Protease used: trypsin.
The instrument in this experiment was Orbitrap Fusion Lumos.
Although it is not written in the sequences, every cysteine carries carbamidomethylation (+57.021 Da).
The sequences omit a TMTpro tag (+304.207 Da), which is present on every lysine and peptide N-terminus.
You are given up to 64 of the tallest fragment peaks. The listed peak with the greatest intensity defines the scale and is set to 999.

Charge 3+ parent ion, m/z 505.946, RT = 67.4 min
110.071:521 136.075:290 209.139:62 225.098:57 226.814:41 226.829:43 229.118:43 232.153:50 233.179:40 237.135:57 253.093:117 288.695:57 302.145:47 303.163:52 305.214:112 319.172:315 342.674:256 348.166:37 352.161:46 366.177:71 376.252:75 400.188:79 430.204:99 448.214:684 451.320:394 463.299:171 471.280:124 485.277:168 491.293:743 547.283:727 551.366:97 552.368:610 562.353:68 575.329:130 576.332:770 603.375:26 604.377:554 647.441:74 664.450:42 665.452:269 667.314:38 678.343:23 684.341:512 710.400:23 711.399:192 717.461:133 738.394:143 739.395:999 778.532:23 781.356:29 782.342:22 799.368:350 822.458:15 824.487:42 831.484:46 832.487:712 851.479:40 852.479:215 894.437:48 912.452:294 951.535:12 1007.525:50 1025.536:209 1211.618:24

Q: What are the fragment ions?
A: 110.071 (immonium H); 209.139 (HV-28 internal); 225.098 (DH-28 internal); 229.118 (LD internal); 237.135 (HV internal); 253.093 (DH internal); 302.145 (y(3)-17); 305.214 (cleaved tag); 319.172 (y(3)); 342.674 (y(6)(2+)); 352.161 (DHV internal); 366.177 (LDH internal); 400.188 (y(7)(2+)); 430.204 (y(4)-18); 448.214 (y(4)); 463.299 (a(1)); 485.277 (b(5)(2+)); 491.293 (b(1)); 547.283 (y(5)); 604.377 (b(2)); 667.314 (y(6)-17); 684.341 (y(6)); 717.461 (b(3)); 781.356 (y(7)-18); 782.342 (y(7)-17); 799.368 (y(7)); 832.487 (b(4)); 894.437 (y(8)-18); 912.452 (y(8)); 951.535 (b(5)-18); 1007.525 (y(9)-18); 1025.536 (y(9))

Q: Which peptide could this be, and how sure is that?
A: WILDHVEGSR (99%)

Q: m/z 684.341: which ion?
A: What appears at m/z 684.341 is y(6), namely the last 6 residues (HVEGSR), charge 1+.

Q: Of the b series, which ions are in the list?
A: b1, b2, b3, b4 and b5.

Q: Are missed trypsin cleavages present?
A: None were missed.